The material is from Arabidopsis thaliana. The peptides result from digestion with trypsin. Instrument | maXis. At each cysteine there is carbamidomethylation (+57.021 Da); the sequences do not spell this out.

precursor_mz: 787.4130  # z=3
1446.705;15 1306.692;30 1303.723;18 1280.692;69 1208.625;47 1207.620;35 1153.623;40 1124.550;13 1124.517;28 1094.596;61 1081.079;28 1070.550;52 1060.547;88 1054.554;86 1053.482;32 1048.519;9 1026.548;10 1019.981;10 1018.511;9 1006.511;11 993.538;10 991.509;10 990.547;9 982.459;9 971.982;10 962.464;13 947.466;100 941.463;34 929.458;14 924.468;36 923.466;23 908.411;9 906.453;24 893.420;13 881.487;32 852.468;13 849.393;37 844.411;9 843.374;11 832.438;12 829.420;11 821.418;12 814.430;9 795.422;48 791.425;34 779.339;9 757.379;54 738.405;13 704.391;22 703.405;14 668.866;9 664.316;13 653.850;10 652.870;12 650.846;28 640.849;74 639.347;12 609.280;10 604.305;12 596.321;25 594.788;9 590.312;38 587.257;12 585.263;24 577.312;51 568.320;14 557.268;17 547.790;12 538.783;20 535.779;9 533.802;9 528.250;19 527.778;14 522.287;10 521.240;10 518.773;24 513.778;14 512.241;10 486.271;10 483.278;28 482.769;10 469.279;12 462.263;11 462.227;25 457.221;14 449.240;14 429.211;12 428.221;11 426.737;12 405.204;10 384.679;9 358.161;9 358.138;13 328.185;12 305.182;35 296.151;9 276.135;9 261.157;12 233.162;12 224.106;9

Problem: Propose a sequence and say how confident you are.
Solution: RVADDLSPSIVFIDEIDAVGTK [almost certain, 99%]

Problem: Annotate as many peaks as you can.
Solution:
y3+	305.182
internal IDE	358.161
b9-H2O++	462.227
b10-H2O++	518.773
b10++	527.778
b5+	557.268
b11++	577.312
y6+	590.312
y11++	604.305
b12++	650.846
y12++	653.850
y7+	703.405
b7+	757.379
y8-H2O+	814.430
b15++	829.420
y8+	832.438
b9-H2O+	923.466
y9-H2O+	929.458
b9+	941.463
y9+	947.466
a10+	1026.548
b20-NH3++	1048.519
b10+	1054.554
y10+	1060.547
b11+	1153.623
y11+	1207.620
y11+ isotope	1208.625
y12+	1306.692